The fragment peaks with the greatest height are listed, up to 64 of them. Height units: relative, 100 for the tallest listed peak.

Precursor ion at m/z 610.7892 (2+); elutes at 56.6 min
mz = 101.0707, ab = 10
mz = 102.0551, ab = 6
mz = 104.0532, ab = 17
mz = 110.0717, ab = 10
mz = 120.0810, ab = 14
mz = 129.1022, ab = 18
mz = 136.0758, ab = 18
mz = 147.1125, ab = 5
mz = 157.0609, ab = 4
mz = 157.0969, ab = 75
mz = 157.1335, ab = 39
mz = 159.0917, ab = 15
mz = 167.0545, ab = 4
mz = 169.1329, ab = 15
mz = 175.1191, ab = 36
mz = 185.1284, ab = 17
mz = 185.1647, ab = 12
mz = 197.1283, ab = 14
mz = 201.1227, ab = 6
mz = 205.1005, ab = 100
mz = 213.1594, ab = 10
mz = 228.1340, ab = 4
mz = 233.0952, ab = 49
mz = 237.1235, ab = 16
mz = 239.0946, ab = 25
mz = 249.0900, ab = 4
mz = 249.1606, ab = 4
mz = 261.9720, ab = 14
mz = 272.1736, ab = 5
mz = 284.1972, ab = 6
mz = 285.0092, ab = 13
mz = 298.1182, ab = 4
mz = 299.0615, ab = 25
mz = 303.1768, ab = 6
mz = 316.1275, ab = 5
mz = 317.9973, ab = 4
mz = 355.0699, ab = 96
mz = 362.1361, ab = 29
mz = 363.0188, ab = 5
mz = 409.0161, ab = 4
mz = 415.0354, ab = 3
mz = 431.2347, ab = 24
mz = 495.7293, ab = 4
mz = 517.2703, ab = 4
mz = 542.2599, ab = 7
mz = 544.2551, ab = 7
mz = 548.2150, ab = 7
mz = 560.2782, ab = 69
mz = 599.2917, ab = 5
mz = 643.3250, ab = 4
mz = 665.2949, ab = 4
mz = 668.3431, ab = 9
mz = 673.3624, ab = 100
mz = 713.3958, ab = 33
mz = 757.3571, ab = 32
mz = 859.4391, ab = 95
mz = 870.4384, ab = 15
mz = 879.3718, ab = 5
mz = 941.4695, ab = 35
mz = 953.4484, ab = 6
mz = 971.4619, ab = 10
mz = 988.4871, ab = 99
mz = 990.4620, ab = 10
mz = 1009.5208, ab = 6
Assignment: TMEWIEQQR
Match confidence: secure
Modifications: none
Error: -1.4 ppm
Share of listed intensity explained: 50%
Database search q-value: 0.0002
From protein: Cytosol aminopeptidase (S-Lap4, Q95R35)
Location: 237-245
Organism: Drosophila melanogaster
Precursor neutral mass: 1219.564 Da
Order not fixed by the main ion series: T1-M2
Identified fragments:
mz = 101.0707, ab = 10, ann = immonium Q
mz = 102.0551, ab = 6, ann = immonium E
mz = 104.0532, ab = 17, ann = immonium M
mz = 110.0717, ab = 10, ann = unassigned
mz = 120.0810, ab = 14, ann = unassigned
mz = 129.1022, ab = 18, ann = unassigned
mz = 136.0758, ab = 18, ann = unassigned
mz = 147.1125, ab = 5, ann = unassigned
mz = 157.0609, ab = 4, ann = unassigned
mz = 157.0969, ab = 75, ann = unassigned
mz = 157.1335, ab = 39, ann = unassigned
mz = 159.0917, ab = 15, ann = immonium W
mz = 167.0545, ab = 4, ann = unassigned
mz = 169.1329, ab = 15, ann = unassigned
mz = 175.1191, ab = 36, ann = y1+
mz = 185.1284, ab = 17, ann = unassigned
mz = 185.1647, ab = 12, ann = unassigned
mz = 197.1283, ab = 14, ann = unassigned
mz = 201.1227, ab = 6, ann = unassigned
mz = 205.1005, ab = 100, ann = a2+
mz = 213.1594, ab = 10, ann = unassigned
mz = 228.1340, ab = 4, ann = unassigned
mz = 233.0952, ab = 49, ann = b2+
mz = 237.1235, ab = 16, ann = unassigned
mz = 239.0946, ab = 25, ann = unassigned
mz = 249.0900, ab = 4, ann = unassigned
mz = 249.1606, ab = 4, ann = unassigned
mz = 261.9720, ab = 14, ann = unassigned
mz = 272.1736, ab = 5, ann = unassigned
mz = 284.1972, ab = 6, ann = unassigned
mz = 285.0092, ab = 13, ann = unassigned
mz = 298.1182, ab = 4, ann = EW-H2O internal
mz = 299.0615, ab = 25, ann = unassigned
mz = 303.1768, ab = 6, ann = y2+
mz = 316.1275, ab = 5, ann = EW internal
mz = 317.9973, ab = 4, ann = unassigned
mz = 355.0699, ab = 96, ann = unassigned
mz = 362.1361, ab = 29, ann = b3+
mz = 363.0188, ab = 5, ann = unassigned
mz = 409.0161, ab = 4, ann = unassigned
mz = 415.0354, ab = 3, ann = unassigned
mz = 431.2347, ab = 24, ann = y3+
mz = 495.7293, ab = 4, ann = unassigned
mz = 517.2703, ab = 4, ann = unassigned
mz = 542.2599, ab = 7, ann = unassigned
mz = 544.2551, ab = 7, ann = unassigned
mz = 548.2150, ab = 7, ann = b4+
mz = 560.2782, ab = 69, ann = y4+
mz = 599.2917, ab = 5, ann = unassigned
mz = 643.3250, ab = 4, ann = unassigned
mz = 665.2949, ab = 4, ann = unassigned
mz = 668.3431, ab = 9, ann = unassigned
mz = 673.3624, ab = 100, ann = y5+
mz = 713.3958, ab = 33, ann = unassigned
mz = 757.3571, ab = 32, ann = unassigned
mz = 859.4391, ab = 95, ann = y6+
mz = 870.4384, ab = 15, ann = unassigned
mz = 879.3718, ab = 5, ann = unassigned
mz = 941.4695, ab = 35, ann = unassigned
mz = 953.4484, ab = 6, ann = unassigned
mz = 971.4619, ab = 10, ann = y7-NH3+
mz = 988.4871, ab = 99, ann = y7+
mz = 990.4620, ab = 10, ann = unassigned
mz = 1009.5208, ab = 6, ann = unassigned

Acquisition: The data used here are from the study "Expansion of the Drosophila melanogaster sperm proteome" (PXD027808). Source species: Drosophila melanogaster. Digested with trypsin. The experiment used Q Exactive as its mass spectrometer.